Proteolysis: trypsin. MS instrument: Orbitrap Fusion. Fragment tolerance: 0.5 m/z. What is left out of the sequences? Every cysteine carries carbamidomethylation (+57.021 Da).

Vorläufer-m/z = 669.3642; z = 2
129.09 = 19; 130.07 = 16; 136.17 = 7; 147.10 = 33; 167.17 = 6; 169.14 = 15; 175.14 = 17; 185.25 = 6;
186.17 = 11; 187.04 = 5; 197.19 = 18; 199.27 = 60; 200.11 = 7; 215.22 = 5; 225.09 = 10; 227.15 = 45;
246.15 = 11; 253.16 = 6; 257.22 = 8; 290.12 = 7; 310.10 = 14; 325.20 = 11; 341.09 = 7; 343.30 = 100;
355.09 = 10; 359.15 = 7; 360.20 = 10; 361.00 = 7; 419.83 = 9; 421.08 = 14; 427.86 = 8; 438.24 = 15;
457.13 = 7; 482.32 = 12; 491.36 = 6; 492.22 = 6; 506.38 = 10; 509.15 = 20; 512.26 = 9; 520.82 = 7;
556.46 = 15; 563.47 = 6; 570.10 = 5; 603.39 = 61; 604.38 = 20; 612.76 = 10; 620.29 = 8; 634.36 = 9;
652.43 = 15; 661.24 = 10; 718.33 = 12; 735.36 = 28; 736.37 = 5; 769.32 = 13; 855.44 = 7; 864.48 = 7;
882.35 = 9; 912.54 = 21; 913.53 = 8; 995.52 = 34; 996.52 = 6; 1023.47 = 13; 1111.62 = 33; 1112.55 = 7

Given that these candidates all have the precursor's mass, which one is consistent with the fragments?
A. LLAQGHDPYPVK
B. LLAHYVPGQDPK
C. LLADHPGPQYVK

The answer is A, LLAQGHDPYPVK. Matched b and y ions per candidate: 18 for A, 7 for B and 8 for C.

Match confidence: 99%
Fragment ions: y1-H2O (129.09), imm. Y (136.17), y1 (147.10), a2 (199.27), b2 (227.15), y2 (246.15), y3-H2O (325.20), y3 (343.30), y4 (506.38), y9++ (520.82), y10++ (556.46), y5 (603.39), y5 13C (604.38), y11++ (612.76), b6 (620.29), y6 or b7-NH3 (718.33), b7 (735.36), b7 13C (736.37), y7 (855.44), y8 (912.54), y8 13C (913.53), b9 (995.52), b9 13C (996.52), y9-NH3 (1023.47), y10 (1111.62), y10 13C (1112.55)